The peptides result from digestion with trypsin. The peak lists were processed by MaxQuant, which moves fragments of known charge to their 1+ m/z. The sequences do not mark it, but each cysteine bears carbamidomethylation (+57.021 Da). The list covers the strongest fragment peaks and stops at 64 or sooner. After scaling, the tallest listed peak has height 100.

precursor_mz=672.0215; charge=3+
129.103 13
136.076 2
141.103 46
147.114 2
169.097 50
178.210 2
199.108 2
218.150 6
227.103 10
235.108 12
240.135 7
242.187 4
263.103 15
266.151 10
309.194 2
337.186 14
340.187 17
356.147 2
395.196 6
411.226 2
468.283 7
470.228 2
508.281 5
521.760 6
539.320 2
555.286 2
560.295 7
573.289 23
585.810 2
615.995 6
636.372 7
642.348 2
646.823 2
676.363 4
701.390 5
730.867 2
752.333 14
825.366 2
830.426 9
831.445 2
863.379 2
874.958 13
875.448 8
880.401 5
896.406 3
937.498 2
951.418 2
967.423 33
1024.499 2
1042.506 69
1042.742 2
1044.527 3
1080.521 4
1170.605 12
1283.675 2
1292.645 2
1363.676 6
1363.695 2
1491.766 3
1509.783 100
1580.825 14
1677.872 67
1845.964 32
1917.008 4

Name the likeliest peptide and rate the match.
PAPAPAPELKPDEKPEEAK
Probability: 0.99

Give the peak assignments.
[(1509.783, "y13"), (1042.506, "y9"), (1677.872, "y15"), (169.097, "b2"), (141.103, "a2"), (1845.964, "y17"), (573.289, "y5"), (340.187, "int(PEL)"), (337.186, "b4"), (1580.825, "y14"), (129.103, "y1-18"), (874.958, "y16^2+"), (1170.605, "y10"), (227.103, "int(PE)"), (266.151, "b3"), (830.426, "y7"), (468.283, "int(PELK)"), (636.372, "int(PAPELK)"), (240.135, "int(APA)"), (218.150, "y2"), (521.760, "y9^2+"), (395.196, "int(PAPE)"), (615.995, "y17^3+"), (508.281, "int(PAPEL)"), (701.390, "y6"), (242.187, "int(LK)"), (1917.008, "y18"), (1491.766, "y13-18"), (470.228, "int(KPDE)"), (309.194, "a4"), (585.810, "y10^2+"), (1283.675, "y11"), (411.226, "int(APEL)"), (199.108, "int(PE-28)"), (555.286, "y5-18"), (642.348, "y11^2+"), (1024.499, "y9-18"), (147.114, "y1"), (356.147, "int(PEE)")]